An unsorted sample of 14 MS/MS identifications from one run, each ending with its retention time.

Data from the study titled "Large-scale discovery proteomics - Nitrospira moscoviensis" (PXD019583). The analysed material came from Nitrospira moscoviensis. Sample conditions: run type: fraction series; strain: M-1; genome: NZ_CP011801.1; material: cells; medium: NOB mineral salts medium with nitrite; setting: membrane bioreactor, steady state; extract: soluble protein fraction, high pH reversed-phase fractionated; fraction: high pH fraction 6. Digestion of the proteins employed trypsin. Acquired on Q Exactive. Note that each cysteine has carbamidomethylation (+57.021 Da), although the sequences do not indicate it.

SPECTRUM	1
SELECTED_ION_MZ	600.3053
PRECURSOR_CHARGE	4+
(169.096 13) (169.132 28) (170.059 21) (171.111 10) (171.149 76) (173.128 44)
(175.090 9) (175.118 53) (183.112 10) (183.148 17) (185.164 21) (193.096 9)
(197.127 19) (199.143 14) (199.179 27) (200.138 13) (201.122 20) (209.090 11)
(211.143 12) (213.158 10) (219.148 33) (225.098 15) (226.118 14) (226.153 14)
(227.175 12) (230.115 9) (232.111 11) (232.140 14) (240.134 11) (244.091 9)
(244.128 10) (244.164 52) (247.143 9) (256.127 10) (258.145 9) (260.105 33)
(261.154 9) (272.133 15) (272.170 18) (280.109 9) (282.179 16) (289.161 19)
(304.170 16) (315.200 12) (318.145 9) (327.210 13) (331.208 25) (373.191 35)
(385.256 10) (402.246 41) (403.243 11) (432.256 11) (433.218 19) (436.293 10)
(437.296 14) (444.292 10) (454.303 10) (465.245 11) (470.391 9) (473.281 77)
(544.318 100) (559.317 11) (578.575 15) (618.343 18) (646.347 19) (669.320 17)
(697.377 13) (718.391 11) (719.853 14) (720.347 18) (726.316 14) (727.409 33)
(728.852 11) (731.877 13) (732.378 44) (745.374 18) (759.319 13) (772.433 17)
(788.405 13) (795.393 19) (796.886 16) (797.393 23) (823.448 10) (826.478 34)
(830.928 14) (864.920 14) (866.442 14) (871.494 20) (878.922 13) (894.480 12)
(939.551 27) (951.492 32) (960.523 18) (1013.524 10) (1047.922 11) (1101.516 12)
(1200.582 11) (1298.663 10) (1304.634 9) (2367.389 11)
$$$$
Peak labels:
175.118	y1
289.161	y2
402.246	y3
473.281	y4
544.318	y5
960.523	y9
200.138	b2
1101.516	b9
1200.582	b10
669.320	b11^2
719.853	b12^2
796.886	b14^2
272.133	y2-NH3
183.112	b2-NH3
256.127	int(TPG)
318.145	int(PGY)
797.393	b14^2 13C
Assignment: KAEDEWITQVHTPGYVAALNR (almost certain)
Elution time: 65.9 minutes

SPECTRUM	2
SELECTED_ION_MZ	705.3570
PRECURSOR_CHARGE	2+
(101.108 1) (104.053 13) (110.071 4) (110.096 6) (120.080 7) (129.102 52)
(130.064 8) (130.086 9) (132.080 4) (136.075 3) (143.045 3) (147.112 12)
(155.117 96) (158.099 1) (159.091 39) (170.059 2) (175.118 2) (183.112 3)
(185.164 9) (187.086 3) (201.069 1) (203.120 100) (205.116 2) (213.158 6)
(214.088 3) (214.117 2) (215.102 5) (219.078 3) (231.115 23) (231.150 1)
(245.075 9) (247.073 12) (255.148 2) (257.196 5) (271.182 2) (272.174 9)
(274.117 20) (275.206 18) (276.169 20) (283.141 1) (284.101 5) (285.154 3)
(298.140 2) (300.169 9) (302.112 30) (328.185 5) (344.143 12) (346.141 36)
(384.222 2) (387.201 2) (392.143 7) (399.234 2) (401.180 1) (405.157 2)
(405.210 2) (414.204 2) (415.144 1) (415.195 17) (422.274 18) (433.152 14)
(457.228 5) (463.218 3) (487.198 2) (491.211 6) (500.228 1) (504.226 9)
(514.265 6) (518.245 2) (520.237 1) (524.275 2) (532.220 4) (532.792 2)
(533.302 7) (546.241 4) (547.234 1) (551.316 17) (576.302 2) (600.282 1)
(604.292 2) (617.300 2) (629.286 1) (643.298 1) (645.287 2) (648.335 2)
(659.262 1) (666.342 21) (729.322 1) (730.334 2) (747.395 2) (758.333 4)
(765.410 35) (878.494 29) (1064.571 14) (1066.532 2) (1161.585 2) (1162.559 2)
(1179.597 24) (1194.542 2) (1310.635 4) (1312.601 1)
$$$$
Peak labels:
147.112	y1
275.206	y2
422.274	y3
551.316	y4
666.342	y5
765.410	y6
878.494	y7
1064.571	y8
532.792	y8^2
1179.597	y9
1310.635	y10
231.115	b2
346.141	b3
532.220	b4
129.102	y1-H2O
130.086	y1-NH3
257.196	y2-H2O
533.302	y4-H2O
648.335	y5-H2O
747.395	y6-H2O
524.275	y8-NH3^2
1161.585	y9-H2O
203.120	a2
504.226	a4
185.164	int(LV-CO)
213.158	int(LV)
215.102	int(VD)
219.078	int(MD-CO)
245.075	int(DE)
247.073	int(MD)
272.174	int(WL-CO)
274.117	int(DW-CO)
276.169	int(FK)
300.169	int(WL)
302.112	int(DW)
328.185	int(LVD)
344.143	int(VDE)
387.201	int(EFK-H2O)
392.143	int(DEF)
399.234	int(WLV)
405.210	int(EFK)
415.195	int(DWL)
433.152	int(MDW)
457.228	int(LVDE)
491.211	int(VDEF)
514.265	int(DWLV)
520.237	int(DEFK)
101.108	K immonium
104.053	M immonium
120.080	F immonium
159.091	W immonium
Assignment: VMDWLVDEFKK (almost certain)
Elution time: 77.9 minutes

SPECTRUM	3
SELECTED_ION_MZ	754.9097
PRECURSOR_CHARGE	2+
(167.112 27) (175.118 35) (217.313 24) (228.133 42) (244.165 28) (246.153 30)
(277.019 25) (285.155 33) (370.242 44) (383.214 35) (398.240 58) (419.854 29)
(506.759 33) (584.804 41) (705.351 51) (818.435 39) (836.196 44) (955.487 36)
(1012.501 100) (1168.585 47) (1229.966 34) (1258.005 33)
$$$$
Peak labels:
175.118	y1
246.153	y2
383.214	y3
705.351	y6
818.435	y7
955.487	y8
1012.501	y9
506.759	y9^2
584.804	y11^2
228.133	b3
398.240	b5
370.242	a5
Assignment: AGVIGVGHLGQHHAR (almost certain)
Elution time: 21.2 minutes

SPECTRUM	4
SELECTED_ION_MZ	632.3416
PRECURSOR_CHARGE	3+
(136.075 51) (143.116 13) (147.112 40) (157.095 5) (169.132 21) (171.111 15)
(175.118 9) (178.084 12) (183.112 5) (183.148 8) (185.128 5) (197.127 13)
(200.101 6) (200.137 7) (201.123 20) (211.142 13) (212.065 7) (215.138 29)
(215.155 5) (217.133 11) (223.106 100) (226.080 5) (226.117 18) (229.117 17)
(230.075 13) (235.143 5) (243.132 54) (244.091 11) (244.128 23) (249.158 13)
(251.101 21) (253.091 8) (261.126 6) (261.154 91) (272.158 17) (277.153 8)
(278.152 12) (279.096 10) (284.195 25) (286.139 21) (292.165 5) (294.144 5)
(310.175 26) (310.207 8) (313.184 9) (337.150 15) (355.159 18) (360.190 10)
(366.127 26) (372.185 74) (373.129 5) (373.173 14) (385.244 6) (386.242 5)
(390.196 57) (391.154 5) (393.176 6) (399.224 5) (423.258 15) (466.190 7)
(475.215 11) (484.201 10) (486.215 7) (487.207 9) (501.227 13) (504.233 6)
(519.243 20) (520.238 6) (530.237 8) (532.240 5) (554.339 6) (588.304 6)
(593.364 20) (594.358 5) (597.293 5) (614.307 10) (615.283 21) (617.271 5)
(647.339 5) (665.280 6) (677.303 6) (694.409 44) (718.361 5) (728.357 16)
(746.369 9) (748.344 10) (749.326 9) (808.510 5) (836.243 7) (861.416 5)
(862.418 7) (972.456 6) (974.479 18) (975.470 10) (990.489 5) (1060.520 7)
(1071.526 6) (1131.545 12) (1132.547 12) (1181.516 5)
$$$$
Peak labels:
147.112	y1
310.175	y2
423.258	y3
593.364	y5
694.409	y6
211.142	b2
310.207	b3
588.304	b5
746.369	b7
974.479	b9
292.165	y2-H2O
728.357	b7-H2O
183.148	a2
136.075	Y immonium
Assignment: IPVYDGTLDNITGILYK (almost certain)
Probably mixed in: SYDIGLIAAQLAFHDMK/3 at m/z 631.65, with b2 251.101, y2 278.152, b3 366.127, y3 393.176, y4 530.237, y5 677.303, y6 748.344, y9 1060.520
Elution time: 97.5 minutes

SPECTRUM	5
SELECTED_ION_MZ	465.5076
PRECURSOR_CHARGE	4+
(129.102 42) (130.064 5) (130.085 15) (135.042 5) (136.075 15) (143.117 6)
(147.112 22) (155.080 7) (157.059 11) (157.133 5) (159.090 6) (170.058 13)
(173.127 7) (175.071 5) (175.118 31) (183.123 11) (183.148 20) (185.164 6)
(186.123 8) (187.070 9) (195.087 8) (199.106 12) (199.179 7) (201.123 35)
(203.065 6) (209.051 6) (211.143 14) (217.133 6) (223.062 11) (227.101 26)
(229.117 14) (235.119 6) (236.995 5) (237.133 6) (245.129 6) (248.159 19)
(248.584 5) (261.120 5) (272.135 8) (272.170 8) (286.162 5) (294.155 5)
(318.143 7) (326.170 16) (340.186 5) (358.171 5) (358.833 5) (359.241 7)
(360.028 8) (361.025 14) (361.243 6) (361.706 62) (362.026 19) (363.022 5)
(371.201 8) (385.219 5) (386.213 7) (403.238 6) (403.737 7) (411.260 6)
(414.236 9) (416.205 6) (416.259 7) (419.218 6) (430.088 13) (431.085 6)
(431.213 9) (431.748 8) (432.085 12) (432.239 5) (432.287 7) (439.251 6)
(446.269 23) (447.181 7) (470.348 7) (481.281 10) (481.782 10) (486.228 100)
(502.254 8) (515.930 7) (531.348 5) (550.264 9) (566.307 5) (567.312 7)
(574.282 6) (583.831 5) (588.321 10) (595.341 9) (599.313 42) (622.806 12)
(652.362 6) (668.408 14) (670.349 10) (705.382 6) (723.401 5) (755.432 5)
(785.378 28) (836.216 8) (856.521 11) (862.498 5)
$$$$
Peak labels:
147.112	y1
248.159	y2
361.243	y3
432.287	y4
531.348	y5
668.408	y6
403.238	y7^2
862.498	y8
431.748	y8^2
481.281	y9^2
595.341	y11^2
272.135	b2
371.201	b3
486.228	b4
599.313	b5
670.349	b6
785.378	b7
129.102	y1-H2O
130.085	y1-NH3
294.155	int(VGH)
431.213	int(VGHH)
481.782	y9^2 13C
Assignment: DRVDIADIVGHHVALTK (almost certain)
Elution time: 58.2 minutes

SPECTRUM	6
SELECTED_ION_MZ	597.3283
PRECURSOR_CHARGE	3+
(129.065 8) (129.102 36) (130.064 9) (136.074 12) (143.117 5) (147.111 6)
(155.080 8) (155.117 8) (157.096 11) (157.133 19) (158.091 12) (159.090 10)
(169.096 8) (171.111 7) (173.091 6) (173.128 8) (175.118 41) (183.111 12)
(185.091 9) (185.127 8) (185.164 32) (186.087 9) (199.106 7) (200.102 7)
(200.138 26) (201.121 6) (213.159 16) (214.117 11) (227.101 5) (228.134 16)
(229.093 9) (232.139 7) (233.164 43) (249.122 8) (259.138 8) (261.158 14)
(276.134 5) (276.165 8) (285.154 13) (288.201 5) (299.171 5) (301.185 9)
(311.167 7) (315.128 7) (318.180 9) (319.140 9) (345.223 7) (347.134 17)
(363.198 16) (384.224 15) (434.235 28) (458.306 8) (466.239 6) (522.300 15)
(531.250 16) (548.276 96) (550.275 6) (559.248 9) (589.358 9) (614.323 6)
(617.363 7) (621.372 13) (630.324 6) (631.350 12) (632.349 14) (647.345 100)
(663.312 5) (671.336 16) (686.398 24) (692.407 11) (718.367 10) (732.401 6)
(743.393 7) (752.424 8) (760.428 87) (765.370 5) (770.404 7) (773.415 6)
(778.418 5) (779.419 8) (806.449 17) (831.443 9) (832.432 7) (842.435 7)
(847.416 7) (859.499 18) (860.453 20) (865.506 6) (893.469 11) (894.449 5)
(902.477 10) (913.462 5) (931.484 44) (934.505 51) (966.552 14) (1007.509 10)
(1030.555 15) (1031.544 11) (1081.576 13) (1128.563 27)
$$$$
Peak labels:
175.118	y1
276.165	y2
363.198	y3
434.235	y4
548.276	y5
647.345	y6
760.428	y7
859.499	y8
261.158	b2
617.363	b5
860.453	b8
931.484	b9
1030.555	b10
158.091	y1-NH3
259.138	y2-NH3
531.250	y5-NH3
630.324	y6-NH3
743.393	y7-NH3
842.435	b8-H2O
233.164	a2
129.065	int(AG)
143.117	int(AV-CO)
171.111	int(AV)
185.164	int(VL-CO)
186.087	int(NA)
200.102	int(AGA)
213.159	int(VL)
214.117	int(VN)
228.134	int(GAV)
285.154	int(VNA)
299.171	int(AGAV)
315.128	int(DAGA)
Assignment: FLKEVDAGAVLVNASTR (almost certain)
Elution time: 62.5 minutes

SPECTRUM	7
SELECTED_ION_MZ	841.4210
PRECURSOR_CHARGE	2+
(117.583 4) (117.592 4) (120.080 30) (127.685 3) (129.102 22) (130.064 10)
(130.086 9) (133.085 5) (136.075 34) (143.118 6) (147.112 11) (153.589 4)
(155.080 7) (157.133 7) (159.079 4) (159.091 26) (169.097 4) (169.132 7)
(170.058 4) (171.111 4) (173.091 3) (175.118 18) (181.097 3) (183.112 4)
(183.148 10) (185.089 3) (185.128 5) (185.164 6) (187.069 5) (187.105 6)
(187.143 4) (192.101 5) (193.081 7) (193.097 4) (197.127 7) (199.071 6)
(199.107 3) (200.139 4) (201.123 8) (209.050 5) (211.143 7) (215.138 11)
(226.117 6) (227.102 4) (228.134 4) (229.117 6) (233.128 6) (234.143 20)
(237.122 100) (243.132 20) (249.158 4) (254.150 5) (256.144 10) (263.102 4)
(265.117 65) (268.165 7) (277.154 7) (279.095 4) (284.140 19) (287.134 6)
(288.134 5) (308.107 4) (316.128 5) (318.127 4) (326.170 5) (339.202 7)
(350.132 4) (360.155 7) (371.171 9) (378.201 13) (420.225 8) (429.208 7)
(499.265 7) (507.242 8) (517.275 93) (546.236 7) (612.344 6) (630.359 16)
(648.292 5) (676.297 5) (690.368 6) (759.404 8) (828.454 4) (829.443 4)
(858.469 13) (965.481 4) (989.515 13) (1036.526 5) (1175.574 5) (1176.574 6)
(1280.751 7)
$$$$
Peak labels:
147.112	y1
234.143	y2
420.225	y3
517.275	y4
630.359	y5
759.404	y6
858.469	y7
989.515	y8
1175.574	y9
265.117	b2
378.201	b3
507.242	b4
129.102	y1-H2O
130.086	y1-NH3
499.265	y4-H2O
612.344	y5-H2O
237.122	a2
183.148	int(LP-CO)
201.123	int(VE-CO)
211.143	int(LP)
215.138	int(LE-CO)
229.117	int(VE)
243.132	int(LE)
249.158	int(YL-CO)
256.144	int(PW-CO)
277.154	int(YL)
284.140	int(PW)
288.134	int(EW-CO)
316.128	int(EW)
318.127	int(WM)
360.155	int(MVE)
371.171	int(PWS)
546.236	int(EWMV)
136.075	Y immonium
159.091	W immonium
1176.574	y9 13C
Assignment: TYLEWMVELPWSK (highly likely)
Elution time: 102.9 minutes

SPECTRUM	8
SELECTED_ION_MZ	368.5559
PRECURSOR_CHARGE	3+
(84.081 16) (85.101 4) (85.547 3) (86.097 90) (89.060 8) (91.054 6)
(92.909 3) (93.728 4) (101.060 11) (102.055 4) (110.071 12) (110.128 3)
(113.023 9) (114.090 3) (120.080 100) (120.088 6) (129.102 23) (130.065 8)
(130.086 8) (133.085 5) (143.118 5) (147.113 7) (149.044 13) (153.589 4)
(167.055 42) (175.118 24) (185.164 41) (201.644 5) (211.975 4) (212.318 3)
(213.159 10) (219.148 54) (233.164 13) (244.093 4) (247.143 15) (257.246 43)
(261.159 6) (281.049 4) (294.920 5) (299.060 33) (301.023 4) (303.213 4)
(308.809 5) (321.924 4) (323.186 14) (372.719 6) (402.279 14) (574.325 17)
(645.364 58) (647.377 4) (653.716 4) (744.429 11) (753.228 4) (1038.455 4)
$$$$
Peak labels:
175.118	y1
303.213	y2
402.279	y3
201.644	y3^2
574.325	y5
645.364	y6
323.186	y6^2
744.429	y7
372.719	y7^2
213.159	b2
185.164	a2
219.148	int(FV-CO)
233.164	int(LF-CO)
244.093	int(AGD)
247.143	int(FV)
261.159	int(LF)
84.081	K-NH3 immonium
86.097	L/I immonium
120.080	F immonium
Assignment: VLFVAGDVKR (almost certain)
Elution time: 33.8 minutes

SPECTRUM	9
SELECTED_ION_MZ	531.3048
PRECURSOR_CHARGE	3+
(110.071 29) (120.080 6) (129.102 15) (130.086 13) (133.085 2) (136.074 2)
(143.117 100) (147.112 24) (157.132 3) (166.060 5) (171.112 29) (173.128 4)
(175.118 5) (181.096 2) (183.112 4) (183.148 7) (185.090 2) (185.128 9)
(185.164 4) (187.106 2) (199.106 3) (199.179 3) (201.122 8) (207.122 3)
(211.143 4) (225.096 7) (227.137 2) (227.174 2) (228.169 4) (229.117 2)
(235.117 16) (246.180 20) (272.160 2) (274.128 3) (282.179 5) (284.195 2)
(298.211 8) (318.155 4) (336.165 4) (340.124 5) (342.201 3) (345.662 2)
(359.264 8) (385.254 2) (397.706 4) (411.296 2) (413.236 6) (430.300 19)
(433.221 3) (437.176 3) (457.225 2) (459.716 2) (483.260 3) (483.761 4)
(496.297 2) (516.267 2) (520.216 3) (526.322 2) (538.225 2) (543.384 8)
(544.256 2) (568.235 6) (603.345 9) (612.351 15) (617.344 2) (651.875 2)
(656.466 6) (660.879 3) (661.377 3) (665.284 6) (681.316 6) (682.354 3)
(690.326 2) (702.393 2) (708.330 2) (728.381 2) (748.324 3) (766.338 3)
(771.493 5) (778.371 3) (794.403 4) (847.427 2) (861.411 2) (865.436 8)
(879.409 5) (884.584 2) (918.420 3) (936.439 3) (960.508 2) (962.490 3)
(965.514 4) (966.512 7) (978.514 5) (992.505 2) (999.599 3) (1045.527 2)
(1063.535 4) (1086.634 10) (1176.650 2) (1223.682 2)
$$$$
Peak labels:
147.112	y1
246.180	y2
359.264	y3
430.300	y4
543.384	y5
656.466	y6
771.493	y7
884.584	y8
999.599	y9
1086.634	y10
1223.682	y11
612.351	y11^2
660.879	y12^2
171.112	b2
272.160	b3
708.330	b7
936.439	b9
129.102	y1-H2O
130.086	y1-NH3
228.169	y2-H2O
603.345	y11-H2O^2
651.875	y12-H2O^2
702.393	y13-H2O^2
345.662	b7-H2O^2
918.420	b9-H2O
459.716	b9-H2O^2
143.117	a2
157.132	int(IA-CO)
173.128	int(VT-CO)
181.096	int(TP-H2O)
183.112	int(VT-H2O)
185.128	int(IA)
199.106	int(TP)
199.179	int(LI-CO)
201.122	int(VT)
207.122	int(PH-CO)
225.096	int(HS)
227.174	int(LI)
229.117	int(DI)
235.117	int(PH)
284.195	int(ALV)
298.211	int(LIA)
318.155	int(TPH-H2O)
336.165	int(TPH)
340.124	int(HSD)
342.201	int(IDL)
411.296	int(LIAL)
413.236	int(DLIA)
437.176	int(PHSD)
457.225	int(DIDL)
665.284	int(PHSDID)
110.071	H immonium
661.377	y12^2 13C
Assignment: AVTPHSDIDLIALVK (almost certain)
Elution time: 69.3 minutes

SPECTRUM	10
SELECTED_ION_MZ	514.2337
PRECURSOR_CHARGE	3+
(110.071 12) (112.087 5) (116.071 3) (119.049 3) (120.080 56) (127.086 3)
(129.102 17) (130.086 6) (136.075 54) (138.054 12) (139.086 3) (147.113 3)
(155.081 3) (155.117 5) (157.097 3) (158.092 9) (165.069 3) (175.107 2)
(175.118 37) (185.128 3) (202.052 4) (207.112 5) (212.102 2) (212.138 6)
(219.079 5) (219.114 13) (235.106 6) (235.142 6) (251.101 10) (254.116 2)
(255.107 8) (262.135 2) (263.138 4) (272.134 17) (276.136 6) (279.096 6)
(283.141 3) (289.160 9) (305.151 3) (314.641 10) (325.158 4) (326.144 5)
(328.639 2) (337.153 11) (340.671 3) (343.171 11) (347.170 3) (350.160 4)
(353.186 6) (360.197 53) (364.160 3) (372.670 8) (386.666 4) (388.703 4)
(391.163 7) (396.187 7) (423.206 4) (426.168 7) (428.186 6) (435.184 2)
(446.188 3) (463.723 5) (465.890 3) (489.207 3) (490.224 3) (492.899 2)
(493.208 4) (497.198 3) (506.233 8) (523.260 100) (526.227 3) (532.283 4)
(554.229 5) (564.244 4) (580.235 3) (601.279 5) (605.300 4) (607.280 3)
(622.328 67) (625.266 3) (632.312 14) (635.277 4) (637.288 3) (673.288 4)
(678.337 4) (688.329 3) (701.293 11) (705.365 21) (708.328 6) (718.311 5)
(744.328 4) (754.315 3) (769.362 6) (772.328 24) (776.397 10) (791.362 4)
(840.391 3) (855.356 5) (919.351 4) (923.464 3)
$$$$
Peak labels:
175.118	y1
289.160	y2
360.197	y3
523.260	y4
262.135	y4^2
622.328	y5
769.362	y6
840.391	y7
276.136	b2
391.163	b3
554.229	b4
701.293	b5
772.328	b6
386.666	b6^2
158.092	y1-NH3
272.134	y2-NH3
343.171	y3-NH3
506.233	y4-NH3
605.300	y5-NH3
705.365	y6-CH4SO
776.397	y7-CH4SO
923.464	y8-CH4SO
688.329	y11-H2O^2
212.138	b2-CH4SO
490.224	b4-CH4SO
708.328	b6-CH4SO
754.315	b6-H2O
526.227	a4
492.899	prec-CH4SO^3
207.112	int(YA-CO)
219.079	int(AM[Oxidation])
235.106	int(YA)
235.142	int(VY-CO)
251.101	int(DY-CO)
263.138	int(VY)
279.096	int(DY)
497.198	int(DYFA)
112.087	R-NH3 immonium
120.080	F immonium
136.075	Y immonium
Assignment: M[Oxidation]KDYFAM[Oxidation]VYANR (almost certain)
Elution time: 47.4 minutes

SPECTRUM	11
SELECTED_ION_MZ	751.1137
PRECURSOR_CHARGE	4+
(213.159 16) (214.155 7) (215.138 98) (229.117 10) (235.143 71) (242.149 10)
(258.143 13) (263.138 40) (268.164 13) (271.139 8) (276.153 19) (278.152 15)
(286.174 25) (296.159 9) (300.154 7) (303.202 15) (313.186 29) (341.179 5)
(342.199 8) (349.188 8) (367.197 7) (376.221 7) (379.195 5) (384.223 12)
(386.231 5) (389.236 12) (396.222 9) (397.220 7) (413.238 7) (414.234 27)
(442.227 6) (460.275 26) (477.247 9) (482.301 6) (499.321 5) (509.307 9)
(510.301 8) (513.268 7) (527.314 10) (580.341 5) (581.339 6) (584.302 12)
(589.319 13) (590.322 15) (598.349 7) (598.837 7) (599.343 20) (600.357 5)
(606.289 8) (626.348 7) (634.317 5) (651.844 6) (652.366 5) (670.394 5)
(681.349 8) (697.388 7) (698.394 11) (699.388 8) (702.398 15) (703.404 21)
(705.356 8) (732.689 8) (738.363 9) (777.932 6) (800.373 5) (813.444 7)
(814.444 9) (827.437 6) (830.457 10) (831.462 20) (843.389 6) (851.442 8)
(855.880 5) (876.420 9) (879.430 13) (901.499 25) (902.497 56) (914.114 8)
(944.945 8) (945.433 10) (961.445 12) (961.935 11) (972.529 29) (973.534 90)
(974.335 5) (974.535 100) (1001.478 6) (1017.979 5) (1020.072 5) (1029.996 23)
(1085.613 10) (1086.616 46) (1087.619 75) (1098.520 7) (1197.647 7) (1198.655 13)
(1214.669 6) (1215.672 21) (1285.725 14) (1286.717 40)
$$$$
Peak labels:
278.152	y2
349.188	y3
477.247	y4
606.289	y5
705.356	y6
651.844	y12^2
879.430	y16^2
944.945	y17^2
1001.478	y18^2
1029.996	y19^2
1098.520	y20^2
732.689	y20^3
263.138	b2
376.221	b3
235.143	a2
Assignment: VYLVEAMHGIMPNEDRDAAAIVEQAMK (almost certain)
Probably mixed in: TLAQLAAQLEAIEK/2 at m/z 749.92, with b2 215.138, y2 276.153, b3 286.174, y3 389.236, b4 414.234, y4 460.275, b5 527.314, y5 589.319, b6 598.349, y6 702.398, y7 830.457, y8 901.499, y9 972.529, y10 1085.613
Elution time: 94.9 minutes

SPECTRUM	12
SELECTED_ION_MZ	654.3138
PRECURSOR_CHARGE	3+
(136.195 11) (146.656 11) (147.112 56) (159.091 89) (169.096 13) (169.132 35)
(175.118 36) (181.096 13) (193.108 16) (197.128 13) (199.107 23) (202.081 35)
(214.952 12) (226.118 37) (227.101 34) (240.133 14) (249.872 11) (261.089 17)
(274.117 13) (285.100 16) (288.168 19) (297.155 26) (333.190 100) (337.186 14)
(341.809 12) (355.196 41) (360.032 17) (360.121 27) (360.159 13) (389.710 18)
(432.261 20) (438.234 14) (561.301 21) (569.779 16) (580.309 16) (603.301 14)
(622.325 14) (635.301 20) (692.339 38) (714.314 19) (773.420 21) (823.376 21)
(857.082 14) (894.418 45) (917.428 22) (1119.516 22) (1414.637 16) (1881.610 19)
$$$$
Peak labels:
147.112	y1
333.190	y2
432.261	y3
561.301	y4
692.339	y5
823.376	y6
894.418	y7
1119.516	y9
355.196	b3
569.779	b10^2
635.301	b11^2
1414.637	y12-CH4SO
337.186	b3-H2O
169.096	b3-H2O^2
199.107	int(PE-CO)
226.118	int(PQ)
227.101	int(PE)
261.089	int(ME)
297.155	int(PQA)
360.121	int(PM[Oxidation]D)
360.159	int(MEV)
714.314	int(PEKPM[Oxidation]D)
159.091	W immonium
Assignment: KPEKPM[Oxidation]DPQAMMEVWK (almost certain)
Elution time: 50.0 minutes

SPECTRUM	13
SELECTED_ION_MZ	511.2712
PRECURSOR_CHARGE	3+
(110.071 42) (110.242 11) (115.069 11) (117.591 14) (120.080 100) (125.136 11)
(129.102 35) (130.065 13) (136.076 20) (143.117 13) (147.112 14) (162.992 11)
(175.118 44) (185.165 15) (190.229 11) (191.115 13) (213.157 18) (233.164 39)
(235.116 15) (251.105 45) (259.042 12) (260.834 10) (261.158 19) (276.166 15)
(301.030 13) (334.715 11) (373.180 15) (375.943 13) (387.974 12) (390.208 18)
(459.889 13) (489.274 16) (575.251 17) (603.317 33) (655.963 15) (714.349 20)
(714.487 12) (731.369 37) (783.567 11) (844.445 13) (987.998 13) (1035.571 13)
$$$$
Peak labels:
175.118	y1
276.166	y2
390.208	y3
489.274	y4
603.317	y5
731.369	y6
844.445	y7
575.251	b5
373.180	y3-NH3
714.349	y6-NH3
191.115	a2
120.080	F immonium
Assignment: FANNQIIQNVNTR (almost certain)
Elution time: 43.8 minutes

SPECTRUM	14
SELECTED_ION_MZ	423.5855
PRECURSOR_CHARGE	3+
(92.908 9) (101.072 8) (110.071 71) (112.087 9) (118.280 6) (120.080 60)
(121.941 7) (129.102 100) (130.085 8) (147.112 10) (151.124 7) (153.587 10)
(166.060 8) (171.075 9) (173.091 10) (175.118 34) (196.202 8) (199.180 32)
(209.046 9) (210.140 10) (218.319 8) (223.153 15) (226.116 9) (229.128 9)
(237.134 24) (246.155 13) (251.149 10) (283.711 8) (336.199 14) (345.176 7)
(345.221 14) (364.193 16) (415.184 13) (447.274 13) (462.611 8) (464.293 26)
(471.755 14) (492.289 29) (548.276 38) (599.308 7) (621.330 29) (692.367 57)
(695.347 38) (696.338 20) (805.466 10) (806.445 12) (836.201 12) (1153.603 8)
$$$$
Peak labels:
175.118	y1
246.155	y2
345.221	y3
492.289	y4
621.330	y5
692.367	y6
471.755	y8^2
464.293	b4
229.128	y2-NH3
447.274	b4-NH3
223.153	int(HI-CO)
237.134	int(VH)
251.149	int(HI)
336.199	int(VVH)
110.071	H immonium
112.087	R-NH3 immonium
120.080	F immonium
Assignment: KVVHIAEFVAR (almost certain)
Elution time: 33.1 minutes